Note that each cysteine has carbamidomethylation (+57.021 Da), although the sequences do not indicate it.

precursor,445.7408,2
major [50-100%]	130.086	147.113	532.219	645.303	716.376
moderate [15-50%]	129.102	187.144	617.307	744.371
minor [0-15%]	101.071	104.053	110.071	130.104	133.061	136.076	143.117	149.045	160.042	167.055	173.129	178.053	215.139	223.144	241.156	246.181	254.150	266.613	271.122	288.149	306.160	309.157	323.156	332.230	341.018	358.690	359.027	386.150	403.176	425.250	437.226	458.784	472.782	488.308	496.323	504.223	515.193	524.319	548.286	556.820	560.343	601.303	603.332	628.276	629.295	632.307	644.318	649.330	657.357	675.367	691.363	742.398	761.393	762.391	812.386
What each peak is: 147.113 y1, 246.181 y2, 488.308 y4, 603.332 y5, 288.149 b2, 403.176 b3, 532.219 b4, 266.613 b4++, 645.303 b5, 323.156 b5++, 744.371 b6, 129.102 y1-H2O, 130.086 y1-NH3, 271.122 b2-NH3, 386.150 b3-NH3, 515.193 b4-NH3, 628.276 b5-NH3, 504.223 a4, 617.307 a5, 716.376 a6, 437.226 precursor-NH3++, 104.053 imm M, 130.104 y1-H2O isotope
Leading candidate: MRDELVK (prob. 0.98)
Formula: C37H67N11O12S; Theoretical neutral mass: 889.4691 Da; Mass error: -2.3 ppm; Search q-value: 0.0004; Residues the ladder does not order: M1-R2

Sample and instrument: Peptides were produced with trypsin as the protease. Instrument: Q Exactive, HCD.